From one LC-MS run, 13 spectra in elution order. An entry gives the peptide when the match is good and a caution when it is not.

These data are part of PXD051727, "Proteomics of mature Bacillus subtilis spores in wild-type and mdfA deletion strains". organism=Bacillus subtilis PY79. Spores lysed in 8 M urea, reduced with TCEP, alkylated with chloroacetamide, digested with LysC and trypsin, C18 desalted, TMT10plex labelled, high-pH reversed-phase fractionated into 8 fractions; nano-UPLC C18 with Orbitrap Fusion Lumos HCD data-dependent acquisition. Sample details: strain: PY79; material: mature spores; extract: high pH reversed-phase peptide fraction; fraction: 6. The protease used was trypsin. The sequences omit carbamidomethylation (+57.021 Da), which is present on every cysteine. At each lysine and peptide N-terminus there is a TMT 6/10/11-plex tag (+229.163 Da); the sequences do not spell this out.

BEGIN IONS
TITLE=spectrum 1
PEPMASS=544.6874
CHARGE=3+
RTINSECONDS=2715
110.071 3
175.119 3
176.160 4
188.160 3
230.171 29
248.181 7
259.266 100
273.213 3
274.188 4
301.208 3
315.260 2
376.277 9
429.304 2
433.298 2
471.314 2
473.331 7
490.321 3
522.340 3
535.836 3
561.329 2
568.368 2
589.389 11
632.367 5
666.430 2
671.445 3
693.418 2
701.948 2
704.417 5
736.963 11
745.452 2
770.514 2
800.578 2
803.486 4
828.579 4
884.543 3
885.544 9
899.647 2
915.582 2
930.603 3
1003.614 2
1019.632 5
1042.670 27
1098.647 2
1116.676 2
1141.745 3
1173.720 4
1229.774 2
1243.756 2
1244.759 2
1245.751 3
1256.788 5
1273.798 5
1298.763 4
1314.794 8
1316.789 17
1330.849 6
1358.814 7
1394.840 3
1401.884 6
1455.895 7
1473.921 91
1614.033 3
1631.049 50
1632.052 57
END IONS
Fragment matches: y1 = 376.277, y2 = 490.321, y3 = 589.389, y4 = 704.417, y5 = 803.486, y8 = 1330.849, b1 = 301.208, b3 = 471.314, b4 = 828.579, b6 = 1042.670, b7 = 1141.745, a1 = 273.213, a4 = 800.578, prec = 1631.049, cleaved tag = 230.171, prec isotope = 1632.052
Interpretation: AGLKVDVNK as its M+1 isotope
Match confidence: high, 90%
Modified residues: only the fixed ones; Theoretical neutral mass: 1630.0386 Da

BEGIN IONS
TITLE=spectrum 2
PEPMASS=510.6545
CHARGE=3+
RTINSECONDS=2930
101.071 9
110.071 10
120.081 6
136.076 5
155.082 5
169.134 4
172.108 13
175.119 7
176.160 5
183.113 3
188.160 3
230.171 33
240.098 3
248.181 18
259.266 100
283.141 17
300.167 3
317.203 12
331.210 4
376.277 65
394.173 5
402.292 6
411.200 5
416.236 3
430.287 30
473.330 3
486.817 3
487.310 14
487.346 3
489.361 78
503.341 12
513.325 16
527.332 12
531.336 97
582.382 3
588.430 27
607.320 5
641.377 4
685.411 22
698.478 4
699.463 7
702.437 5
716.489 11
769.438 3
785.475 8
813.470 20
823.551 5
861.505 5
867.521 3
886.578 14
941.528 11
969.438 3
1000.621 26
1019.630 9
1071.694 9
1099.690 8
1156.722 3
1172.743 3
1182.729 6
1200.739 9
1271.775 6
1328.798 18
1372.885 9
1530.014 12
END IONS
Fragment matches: y1 = 376.277, y2 = 489.361, y3 = 588.430, y4 = 716.489, b1 = 317.203, b2 = 430.287, b3 = 531.336, b5 = 685.411, b6 = 813.470, b7 = 941.528, y4-H2O = 698.478, y4-NH3 = 699.463, b3-H2O = 513.325, a2 = 402.292, a3 = 503.341, a6 = 785.475, int PG = 155.082, int PGQ = 283.141, int PGQQ = 411.200, immonium Q = 101.071, cleaved tag = 230.171
Interpretation: SLTPGQQVIK as its M+1 isotope
Match confidence: very high, 99%
Modified residues: only the fixed ones; Theoretical neutral mass: 1527.9390 Da

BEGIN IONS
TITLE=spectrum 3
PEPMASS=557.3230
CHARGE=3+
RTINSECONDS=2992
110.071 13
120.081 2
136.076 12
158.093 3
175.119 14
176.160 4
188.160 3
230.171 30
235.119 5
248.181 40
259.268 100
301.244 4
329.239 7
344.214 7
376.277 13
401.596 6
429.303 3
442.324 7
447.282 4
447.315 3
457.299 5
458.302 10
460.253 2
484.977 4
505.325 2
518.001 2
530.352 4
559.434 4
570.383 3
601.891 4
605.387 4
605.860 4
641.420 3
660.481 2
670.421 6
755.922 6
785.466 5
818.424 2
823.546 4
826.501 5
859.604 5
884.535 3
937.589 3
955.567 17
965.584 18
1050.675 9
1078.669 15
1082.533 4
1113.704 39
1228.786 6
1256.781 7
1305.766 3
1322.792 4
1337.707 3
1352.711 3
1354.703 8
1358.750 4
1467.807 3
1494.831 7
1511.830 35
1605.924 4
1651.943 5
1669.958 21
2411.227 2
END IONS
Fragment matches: y1 = 175.119, y4 = 460.253, y7 = 818.424, y9 = 1082.533, b4 = 965.584, b5 = 1078.669, b7 = 1322.792, b9 = 1494.831, y1-NH3 = 158.093, b7-NH3 = 1305.766, a1 = 559.434, a2 = 660.481, a3 = 823.546, a4 = 937.589, a5 = 1050.675, immonium Y = 136.076, cleaved tag = 230.171
Interpretation: KTYNLMIGDR as its M+1 isotope
Match confidence: very high, 99%
Modified residues: only the fixed ones; Theoretical neutral mass: 1667.9435 Da

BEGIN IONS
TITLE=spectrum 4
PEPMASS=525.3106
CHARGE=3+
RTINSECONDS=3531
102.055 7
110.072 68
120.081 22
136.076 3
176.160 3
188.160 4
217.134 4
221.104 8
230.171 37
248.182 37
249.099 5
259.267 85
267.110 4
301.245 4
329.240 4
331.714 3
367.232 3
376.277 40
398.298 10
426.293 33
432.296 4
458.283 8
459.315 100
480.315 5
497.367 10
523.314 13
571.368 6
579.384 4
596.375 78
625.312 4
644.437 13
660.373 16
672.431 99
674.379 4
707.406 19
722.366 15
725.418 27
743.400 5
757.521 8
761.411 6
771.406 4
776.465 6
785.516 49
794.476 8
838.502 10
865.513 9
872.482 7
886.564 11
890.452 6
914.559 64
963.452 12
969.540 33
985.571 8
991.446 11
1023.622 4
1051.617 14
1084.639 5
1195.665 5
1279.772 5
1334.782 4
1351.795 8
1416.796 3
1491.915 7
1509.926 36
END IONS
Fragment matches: y1 = 376.277, y2 = 523.314, y3 = 660.373, b2 = 426.293, b4 = 672.431, b5 = 785.516, b6 = 914.559, b7 = 1051.617, y2-CH4SO = 459.315, y3-CH4SO = 596.375, y4-CH4SO = 725.418, y4-H2O = 771.406, y5-CH4SO = 838.502, y6-CH4SO = 985.571, y7-CH4SO = 1084.639, a2 = 398.298, a3 = 497.367, a4 = 644.437, a5 = 757.521, a6 = 886.564, a7 = 1023.622, immonium E = 102.055, immonium H = 110.072, immonium F = 120.081, cleaved tag = 230.171
Interpretation: PVVFLEHM[Oxidation]K
Match confidence: very high, 99%
Modified residues: oxidation on M8; Theoretical neutral mass: 1572.9104 Da; Cleavage: one end was not made by the enzyme

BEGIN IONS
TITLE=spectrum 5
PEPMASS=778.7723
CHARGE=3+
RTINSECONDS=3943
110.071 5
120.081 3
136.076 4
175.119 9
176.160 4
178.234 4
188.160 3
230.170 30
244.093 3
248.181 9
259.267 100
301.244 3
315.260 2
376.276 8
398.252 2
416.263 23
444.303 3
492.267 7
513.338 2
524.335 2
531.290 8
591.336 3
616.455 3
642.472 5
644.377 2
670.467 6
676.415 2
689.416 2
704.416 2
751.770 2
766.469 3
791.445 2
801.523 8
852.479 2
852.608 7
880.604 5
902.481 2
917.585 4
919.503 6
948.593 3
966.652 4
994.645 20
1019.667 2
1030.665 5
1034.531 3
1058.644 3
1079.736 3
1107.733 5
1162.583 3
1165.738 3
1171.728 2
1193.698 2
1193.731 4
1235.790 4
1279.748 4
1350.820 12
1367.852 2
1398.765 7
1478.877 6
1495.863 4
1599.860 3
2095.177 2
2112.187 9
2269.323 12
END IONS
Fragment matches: y1 = 175.119, y3 = 416.263, y4 = 531.290, y5 = 644.377, y6 = 791.445, y7 = 919.503, y8 = 1034.531, y9 = 1162.583, y13 = 1599.860, b5 = 1058.644, b6 = 1171.728, y3-H2O = 398.252, y7-NH3 = 902.481, b2-CH4SO = 670.467, b4-CH4SO = 880.604, b5-CH4SO = 994.645, b6-CH4SO = 1107.733, b7-CH4SO = 1235.790, b8-CH4SO = 1350.820, b9-CH4SO = 1478.877, immonium F = 120.081, cleaved tag = 230.170
Interpretation: M[Oxidation]KPINIQDQFLN[Deamidated]QIR as its M+1 isotope
Match confidence: high, 90%
Modified residues: oxidation on M1 and deamidation on N12; Theoretical neutral mass: 2332.2979 Da

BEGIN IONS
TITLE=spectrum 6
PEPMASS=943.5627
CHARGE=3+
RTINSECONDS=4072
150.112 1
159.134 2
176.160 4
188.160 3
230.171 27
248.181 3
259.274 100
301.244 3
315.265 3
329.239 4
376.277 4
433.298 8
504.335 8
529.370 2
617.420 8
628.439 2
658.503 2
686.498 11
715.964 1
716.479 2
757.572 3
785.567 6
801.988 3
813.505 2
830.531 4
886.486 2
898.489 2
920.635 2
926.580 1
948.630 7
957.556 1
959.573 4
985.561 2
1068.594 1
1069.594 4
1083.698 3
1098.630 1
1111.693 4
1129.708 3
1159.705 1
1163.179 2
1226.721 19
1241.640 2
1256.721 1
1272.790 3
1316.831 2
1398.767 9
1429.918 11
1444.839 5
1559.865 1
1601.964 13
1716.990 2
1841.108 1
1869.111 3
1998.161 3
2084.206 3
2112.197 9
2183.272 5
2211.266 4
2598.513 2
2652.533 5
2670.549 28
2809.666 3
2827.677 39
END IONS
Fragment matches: y1 = 376.277, y2 = 433.298, y3 = 504.335, y4 = 617.420, y6 = 830.531, y7 = 959.573, y8 = 1316.831, y9 = 1429.918, y11 = 1601.964, y12 = 1716.990, b1 = 329.239, b2 = 686.498, b3 = 785.567, b4 = 948.630, b5 = 1111.693, b6 = 1226.721, b8 = 1398.767, b10 = 1869.111, b11 = 1998.161, b12 = 2112.197, b13 = 2211.266, y6-NH3 = 813.505, a1 = 301.244, a2 = 658.503, a3 = 757.572, a4 = 920.635, a5 = 1083.698, a10 = 1841.108, a12 = 2084.206, a13 = 2183.272, prec = 2827.677, cleaved tag = 230.171
Interpretation: VKVYYN[Deamidated]GDIKENVLAGK as its M+1 isotope
Match confidence: high, 90%
Modified residues: deamidation on N6; Theoretical neutral mass: 2826.6667 Da

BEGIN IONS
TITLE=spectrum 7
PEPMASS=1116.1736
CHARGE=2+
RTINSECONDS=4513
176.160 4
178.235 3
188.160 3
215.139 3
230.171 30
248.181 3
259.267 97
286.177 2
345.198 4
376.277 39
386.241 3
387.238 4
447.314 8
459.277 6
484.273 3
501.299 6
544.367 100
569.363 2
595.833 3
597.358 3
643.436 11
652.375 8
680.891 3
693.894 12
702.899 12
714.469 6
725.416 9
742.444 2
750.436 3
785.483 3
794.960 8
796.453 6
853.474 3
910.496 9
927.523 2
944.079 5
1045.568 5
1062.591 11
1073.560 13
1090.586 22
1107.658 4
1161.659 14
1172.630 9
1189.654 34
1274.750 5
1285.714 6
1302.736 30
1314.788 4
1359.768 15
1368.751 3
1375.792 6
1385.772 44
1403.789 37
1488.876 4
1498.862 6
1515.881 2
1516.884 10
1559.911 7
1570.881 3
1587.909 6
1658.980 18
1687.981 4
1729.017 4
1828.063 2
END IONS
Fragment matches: y1 = 376.277, y2 = 447.314, y3 = 544.367, y4 = 643.436, y5 = 714.469, b1 = 345.198, b2 = 501.299, b4 = 742.444, b7 = 927.523, b8 = 1090.586, b9 = 1189.654, b10 = 1302.736, b11 = 1403.789, b12 = 1516.884, b13 = 1587.909, b2-NH3 = 484.273, b3-NH3 = 597.358, b4-NH3 = 725.416, b5-NH3 = 796.453, b6-NH3 = 853.474, b7-NH3 = 910.496, b8-NH3 = 1073.560, b9-NH3 = 1172.630, b10-NH3 = 1285.714, b11-H2O = 1385.772, b12-H2O = 1498.862, b13-NH3 = 1570.881, a8 = 1062.591, a9 = 1161.659, a10 = 1274.750, a11 = 1375.792, a12 = 1488.876, a13 = 1559.911, int LT = 215.139, int TIA = 286.177, cleaved tag = 230.171
Interpretation: DRLQAGGYVLTIAVPAK as its M+1 isotope
Match confidence: very high, 99%
Modified residues: only the fixed ones; Theoretical neutral mass: 2229.3251 Da

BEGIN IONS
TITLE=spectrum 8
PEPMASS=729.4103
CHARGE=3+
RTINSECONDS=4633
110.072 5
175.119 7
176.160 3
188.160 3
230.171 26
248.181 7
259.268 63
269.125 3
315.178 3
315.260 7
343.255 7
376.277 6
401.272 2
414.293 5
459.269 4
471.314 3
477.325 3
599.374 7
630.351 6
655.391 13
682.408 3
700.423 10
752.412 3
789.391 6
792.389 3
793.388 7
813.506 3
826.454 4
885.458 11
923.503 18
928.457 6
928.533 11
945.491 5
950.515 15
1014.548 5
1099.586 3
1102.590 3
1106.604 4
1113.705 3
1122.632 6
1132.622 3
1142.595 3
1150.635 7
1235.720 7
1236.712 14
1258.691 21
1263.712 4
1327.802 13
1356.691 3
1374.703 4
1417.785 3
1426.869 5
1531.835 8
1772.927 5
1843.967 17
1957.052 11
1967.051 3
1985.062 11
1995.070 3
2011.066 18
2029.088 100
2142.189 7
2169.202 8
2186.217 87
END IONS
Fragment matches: y1 = 175.119, y5 = 459.269, y7 = 655.391, y9 = 826.454, y10 = 923.503, y13 = 1236.712, y18 = 1772.927, y19 = 1843.967, b1 = 343.255, b2 = 414.293, b3 = 471.314, b4 = 599.374, b5 = 700.423, b6 = 813.506, b7 = 950.515, b9 = 1150.635, b10 = 1263.712, b12 = 1417.785, b13 = 1531.835, y8-NH3 = 752.412, y14-NH3 = 1356.691, b5-H2O = 682.408, b9-H2O = 1132.622, b19-NH3 = 1995.070, a1 = 315.260, a9 = 1122.632, a10 = 1235.720, prec = 2186.217, int PGN = 269.125, cleaved tag = 230.171
Interpretation: LAGQTIDVTLPGNPVAVGGR with a sodium ion in place of a proton (+21.982 Da); the site is not settled
Match confidence: high, 90%

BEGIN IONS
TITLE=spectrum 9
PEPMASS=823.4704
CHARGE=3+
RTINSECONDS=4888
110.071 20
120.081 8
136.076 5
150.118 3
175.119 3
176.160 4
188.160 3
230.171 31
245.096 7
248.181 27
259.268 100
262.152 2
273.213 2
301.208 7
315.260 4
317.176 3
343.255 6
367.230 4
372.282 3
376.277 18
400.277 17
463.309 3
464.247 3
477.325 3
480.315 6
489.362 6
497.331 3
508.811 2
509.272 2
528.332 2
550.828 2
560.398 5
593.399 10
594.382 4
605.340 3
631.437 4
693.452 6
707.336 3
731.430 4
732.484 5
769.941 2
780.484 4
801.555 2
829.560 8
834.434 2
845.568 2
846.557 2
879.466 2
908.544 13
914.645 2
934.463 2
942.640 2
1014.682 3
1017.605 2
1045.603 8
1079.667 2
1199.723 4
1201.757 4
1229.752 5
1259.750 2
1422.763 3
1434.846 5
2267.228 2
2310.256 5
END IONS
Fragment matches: y1 = 376.277, y2 = 489.362, y3 = 560.398, y4 = 631.437, y5 = 732.484, y6 = 845.568, y10 = 1259.750, b1 = 301.208, b2 = 400.277, b3 = 497.331, b4 = 594.382, b5 = 693.452, b6 = 780.484, b7 = 908.544, b8 = 1045.603, b11 = 1422.763, y14-NH3^2+ = 879.466, a1 = 273.213, a2 = 372.282, a8 = 1017.605, int PPVSQ = 509.272, immonium H = 110.071, immonium Y = 136.076, cleaved tag = 230.171
Interpretation: AVPPVSQHYVDEALTAAIK as its M+1 isotope
Match confidence: very high, 99%
Modified residues: only the fixed ones; Theoretical neutral mass: 2466.3888 Da

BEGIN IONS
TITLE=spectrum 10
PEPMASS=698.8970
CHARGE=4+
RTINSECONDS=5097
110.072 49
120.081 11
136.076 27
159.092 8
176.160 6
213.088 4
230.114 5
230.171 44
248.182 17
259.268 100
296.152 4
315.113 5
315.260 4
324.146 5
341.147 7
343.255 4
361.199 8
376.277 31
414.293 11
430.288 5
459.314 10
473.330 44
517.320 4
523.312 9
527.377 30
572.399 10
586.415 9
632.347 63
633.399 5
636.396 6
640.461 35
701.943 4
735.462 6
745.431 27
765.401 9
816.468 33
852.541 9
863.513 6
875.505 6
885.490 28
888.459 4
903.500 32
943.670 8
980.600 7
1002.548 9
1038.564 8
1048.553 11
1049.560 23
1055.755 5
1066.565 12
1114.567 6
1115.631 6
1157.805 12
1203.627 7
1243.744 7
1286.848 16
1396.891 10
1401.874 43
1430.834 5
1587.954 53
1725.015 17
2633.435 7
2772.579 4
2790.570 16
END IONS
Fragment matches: y1 = 376.277, y2 = 473.330, y3 = 586.415, y4 = 943.670, y6 = 1157.805, y7 = 1286.848, y8 = 1401.874, y9 = 1587.954, y10 = 1725.015, b2 = 430.288, b3 = 517.320, b4 = 632.347, b5 = 745.431, b6 = 816.468, b7 = 903.500, b8 = 1066.565, b9 = 1203.627, b7-H2O = 885.490, b8-H2O = 1048.553, a7 = 875.505, a8 = 1038.564, prec = 2790.570, int HW-CO = 296.152, int HW = 324.146, int TLK = 572.399, immonium H = 110.072, immonium Y = 136.076, immonium W = 159.092, cleaved tag = 230.171, b8-H2O isotope = 1049.560
Interpretation: SLSDIASYHWDETLKLPK as its M+2 isotope
Match confidence: very high, 98%
Modified residues: only the fixed ones; Theoretical neutral mass: 2789.5572 Da

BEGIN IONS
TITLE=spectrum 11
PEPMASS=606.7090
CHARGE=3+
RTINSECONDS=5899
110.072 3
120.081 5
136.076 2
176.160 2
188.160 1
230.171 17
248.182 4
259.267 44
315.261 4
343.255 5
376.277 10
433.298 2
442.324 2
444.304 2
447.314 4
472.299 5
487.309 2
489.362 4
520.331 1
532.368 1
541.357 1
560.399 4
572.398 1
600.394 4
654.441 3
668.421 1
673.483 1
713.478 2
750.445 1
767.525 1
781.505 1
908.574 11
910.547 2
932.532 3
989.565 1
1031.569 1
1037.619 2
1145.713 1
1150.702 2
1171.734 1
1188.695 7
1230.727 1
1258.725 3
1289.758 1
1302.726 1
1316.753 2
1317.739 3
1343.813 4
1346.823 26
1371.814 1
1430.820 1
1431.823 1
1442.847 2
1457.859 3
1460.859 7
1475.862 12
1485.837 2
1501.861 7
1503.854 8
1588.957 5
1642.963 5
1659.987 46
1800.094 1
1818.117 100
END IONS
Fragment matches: y1 = 376.277, y2 = 447.314, y3 = 560.399, y7 = 1037.619, y8 = 1150.702, y10 = 1346.823, y11 = 1475.862, b1 = 343.255, b2 = 472.299, b4 = 668.421, b5 = 781.505, b6 = 932.532, b9 = 1258.725, b10 = 1371.814, b11 = 1442.847, y11-H2O = 1457.859, a1 = 315.261, a2 = 444.304, a3 = 541.357, a9 = 1230.727, a10 = 1343.813, prec = 1818.117, cleaved tag = 230.171
Interpretation: IEPVIEIVNIAK plus a sodium ion in place of a proton (+21.982 Da), site not determined
Match confidence: high, 90%

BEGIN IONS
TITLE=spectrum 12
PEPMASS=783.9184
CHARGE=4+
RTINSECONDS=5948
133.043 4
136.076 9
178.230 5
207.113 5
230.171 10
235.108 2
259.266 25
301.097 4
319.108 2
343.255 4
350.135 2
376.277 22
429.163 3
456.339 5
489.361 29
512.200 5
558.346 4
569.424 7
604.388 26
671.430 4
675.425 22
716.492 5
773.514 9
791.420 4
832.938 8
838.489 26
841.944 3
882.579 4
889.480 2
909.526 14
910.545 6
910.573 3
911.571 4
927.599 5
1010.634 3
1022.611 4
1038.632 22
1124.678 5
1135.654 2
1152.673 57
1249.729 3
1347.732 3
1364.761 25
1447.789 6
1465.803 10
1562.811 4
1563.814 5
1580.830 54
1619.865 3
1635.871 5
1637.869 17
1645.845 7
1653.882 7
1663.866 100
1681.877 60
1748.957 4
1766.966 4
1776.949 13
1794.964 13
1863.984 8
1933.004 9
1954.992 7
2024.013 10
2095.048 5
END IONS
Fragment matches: no assignments
Interpretation: none found

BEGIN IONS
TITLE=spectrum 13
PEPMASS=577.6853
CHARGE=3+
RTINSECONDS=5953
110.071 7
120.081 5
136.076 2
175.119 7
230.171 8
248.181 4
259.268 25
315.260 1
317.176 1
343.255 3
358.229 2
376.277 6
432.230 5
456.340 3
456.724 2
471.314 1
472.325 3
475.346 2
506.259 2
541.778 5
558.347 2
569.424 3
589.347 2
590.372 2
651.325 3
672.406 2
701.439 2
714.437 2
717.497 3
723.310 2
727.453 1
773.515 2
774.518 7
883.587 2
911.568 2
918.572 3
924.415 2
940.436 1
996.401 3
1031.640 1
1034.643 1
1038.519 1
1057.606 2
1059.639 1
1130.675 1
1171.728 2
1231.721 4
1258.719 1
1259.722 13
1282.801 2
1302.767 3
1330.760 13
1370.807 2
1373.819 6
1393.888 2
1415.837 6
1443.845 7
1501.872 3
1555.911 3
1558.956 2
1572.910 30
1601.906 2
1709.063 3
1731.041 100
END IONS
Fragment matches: no assignments
Interpretation: no reliable match